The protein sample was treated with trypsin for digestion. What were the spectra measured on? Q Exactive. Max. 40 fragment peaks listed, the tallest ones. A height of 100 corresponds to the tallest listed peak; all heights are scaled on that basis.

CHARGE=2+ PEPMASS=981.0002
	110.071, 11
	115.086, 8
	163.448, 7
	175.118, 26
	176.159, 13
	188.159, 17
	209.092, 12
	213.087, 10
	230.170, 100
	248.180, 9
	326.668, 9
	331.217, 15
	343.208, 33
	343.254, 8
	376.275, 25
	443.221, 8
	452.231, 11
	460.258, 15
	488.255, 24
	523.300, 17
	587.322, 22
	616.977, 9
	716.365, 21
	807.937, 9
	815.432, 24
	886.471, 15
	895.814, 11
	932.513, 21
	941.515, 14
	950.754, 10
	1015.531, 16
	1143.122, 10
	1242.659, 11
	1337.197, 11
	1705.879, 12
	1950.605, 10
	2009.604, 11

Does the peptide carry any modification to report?
Yes, record a TMT 6/10/11-plex tag on the N-terminus and phosphorylation on T12.

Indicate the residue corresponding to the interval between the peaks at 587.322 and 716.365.
The separation is 129.043, consistent with glutamate (E) at residue mass 129.043.

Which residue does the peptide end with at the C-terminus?
Arginine (R)

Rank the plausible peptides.
[+229.1629]-EEVEVAQVQVPT[+79.9663]PAR, very high, 99%

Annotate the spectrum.
y1 +R 175.12, y3 +PA 343.21, b2 +[+229.1629]-EE 488.26, b3 +V 587.32, b4 +E 716.37, b5 +V 815.43, b6 +A 886.47, y5-H3PO4 523.30, a1 331.22, a2 460.26, whole tag 230.17

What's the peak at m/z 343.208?
The ion at m/z 343.208 is y3, corresponding to the last 3 residues (PAR), charge 1+.

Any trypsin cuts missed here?
Missed sites: 0.